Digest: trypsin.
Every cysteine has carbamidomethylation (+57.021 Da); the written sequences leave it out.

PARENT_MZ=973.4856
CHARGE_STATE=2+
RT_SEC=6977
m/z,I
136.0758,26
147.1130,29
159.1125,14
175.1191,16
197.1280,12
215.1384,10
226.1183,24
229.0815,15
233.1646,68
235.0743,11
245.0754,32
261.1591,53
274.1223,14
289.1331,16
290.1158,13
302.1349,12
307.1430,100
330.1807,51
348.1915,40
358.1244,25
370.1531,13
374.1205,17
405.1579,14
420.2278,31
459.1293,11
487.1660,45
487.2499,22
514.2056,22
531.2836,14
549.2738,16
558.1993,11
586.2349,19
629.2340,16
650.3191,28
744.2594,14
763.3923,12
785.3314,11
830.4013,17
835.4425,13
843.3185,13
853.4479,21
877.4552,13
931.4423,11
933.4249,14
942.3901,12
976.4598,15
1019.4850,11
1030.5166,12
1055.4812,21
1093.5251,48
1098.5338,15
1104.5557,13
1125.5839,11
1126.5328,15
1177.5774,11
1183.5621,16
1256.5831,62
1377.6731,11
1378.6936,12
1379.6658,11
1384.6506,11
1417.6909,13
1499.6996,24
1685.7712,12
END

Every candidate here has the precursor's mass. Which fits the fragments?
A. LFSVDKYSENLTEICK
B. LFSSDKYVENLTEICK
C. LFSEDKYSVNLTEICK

Answer: A

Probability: 99%
Assignments: imm(Y) 136.0758, y1 147.1130, int(LT-18) 197.1280, int(LT) 215.1384, a2 233.1646, b2 261.1591, int(IC) 274.1223, y2-18 289.1331, y2-17 290.1158, int(SVD) 302.1349, y2 307.1430, b3-18 330.1807, b3 348.1915, y3 420.2278, y4 549.2738, y5 650.3191, y6 763.3923, b7-18 835.4425, b7 853.4479, y7 877.4552, y9 1093.5251, b10 1183.5621, y10 1256.5831, b12-18 1379.6658, y12 1499.6996